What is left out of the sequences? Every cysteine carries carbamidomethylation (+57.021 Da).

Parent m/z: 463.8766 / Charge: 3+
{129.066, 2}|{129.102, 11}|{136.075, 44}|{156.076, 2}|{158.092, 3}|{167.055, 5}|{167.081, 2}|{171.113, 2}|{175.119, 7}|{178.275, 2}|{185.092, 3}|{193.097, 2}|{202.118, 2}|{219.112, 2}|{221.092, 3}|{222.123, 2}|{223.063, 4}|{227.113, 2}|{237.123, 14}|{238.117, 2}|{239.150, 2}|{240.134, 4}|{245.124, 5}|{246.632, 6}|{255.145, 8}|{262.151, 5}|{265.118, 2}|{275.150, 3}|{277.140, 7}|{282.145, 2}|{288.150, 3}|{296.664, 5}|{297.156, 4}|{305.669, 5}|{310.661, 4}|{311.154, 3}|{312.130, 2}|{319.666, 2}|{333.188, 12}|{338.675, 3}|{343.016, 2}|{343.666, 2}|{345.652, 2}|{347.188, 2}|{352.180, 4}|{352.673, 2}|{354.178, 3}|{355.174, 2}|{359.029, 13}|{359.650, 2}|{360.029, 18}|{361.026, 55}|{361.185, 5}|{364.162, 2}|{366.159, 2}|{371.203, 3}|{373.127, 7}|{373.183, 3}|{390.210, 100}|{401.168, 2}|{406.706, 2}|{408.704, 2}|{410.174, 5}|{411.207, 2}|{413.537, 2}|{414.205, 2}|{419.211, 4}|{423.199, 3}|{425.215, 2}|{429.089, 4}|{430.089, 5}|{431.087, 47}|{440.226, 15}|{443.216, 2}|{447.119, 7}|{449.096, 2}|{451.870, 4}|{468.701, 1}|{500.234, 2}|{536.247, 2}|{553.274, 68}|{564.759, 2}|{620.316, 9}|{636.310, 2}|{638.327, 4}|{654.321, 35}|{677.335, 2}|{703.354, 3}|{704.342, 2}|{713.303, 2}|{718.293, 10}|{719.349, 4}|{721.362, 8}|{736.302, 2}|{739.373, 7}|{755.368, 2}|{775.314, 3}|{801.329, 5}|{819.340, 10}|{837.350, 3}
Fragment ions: y4 390.210 | y5 553.274 | immonium Y 136.075 | y6 654.321 | b4-H3PO4 440.226 | int(TY-CO) 237.123 | y3 333.188 | b7-H2O 819.340 | b6-H2O 718.293 | y5 2+ 277.140 | y1 175.119 | b7-H3PO4 739.373 | b7-H2O 2+ 410.174 | y2 262.151 | y2-NH3 245.124 | b2-NH3 240.134 | b6-H3PO4 638.327 | int(YG) 221.092 | b3 371.203 | y1-NH3 158.092 | b3-NH3 354.178 | y4-NH3 373.183 | b7 837.350 | y6-H2O 636.310 | y7 755.368 | int(TTY) 366.159 | b6-H3PO4 2+ 319.666 | y5-NH3 536.247 | int(TY) 265.118 | b2-H2O 239.150 | b6 736.302 | int(GA) 129.066 | int(YG-CO) 193.097 | b6-H2O 2+ 359.650
Candidate sequences:
- KQNS[Phospho]PTTYGASR (high, 99%)
Calculated mass: 1388.6086 Da; Mass error: -0.4 ppm; Explained intensity: 54%; Observed mass: 1388.608 Da

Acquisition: The study covers Saccharomyces cerevisiae and Homo sapiens. Sample conditions: extract: phosphopeptides (Fe(III)-IMAC enrichment). Acquired on Orbitrap Fusion Lumos.